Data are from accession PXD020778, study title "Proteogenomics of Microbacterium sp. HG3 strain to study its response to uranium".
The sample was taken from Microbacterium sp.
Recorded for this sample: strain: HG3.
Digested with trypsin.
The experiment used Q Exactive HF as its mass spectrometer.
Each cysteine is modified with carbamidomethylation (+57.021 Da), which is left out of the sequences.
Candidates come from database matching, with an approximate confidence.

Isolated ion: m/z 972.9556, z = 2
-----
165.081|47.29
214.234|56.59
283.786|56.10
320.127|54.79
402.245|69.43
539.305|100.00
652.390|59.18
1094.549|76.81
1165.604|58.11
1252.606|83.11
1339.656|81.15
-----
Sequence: GDFASGASSASSHMIHGGIR - probable
Theoretical neutral mass: 1943.8908 Da; Error: +3.0 ppm; Cleavages seen: 8 of 19; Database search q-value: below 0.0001; Order taken from the database: G1-F3, A4-A7, S11-M14, G17-R20
Interpreted peaks: y4 (402.245) | y5 +H (539.305) | y6 +I (652.390) | y10 (1094.549) | y11 +A (1165.604) | y12 +S (1252.606) | y13 +S (1339.656) | b3 +GDF (320.127)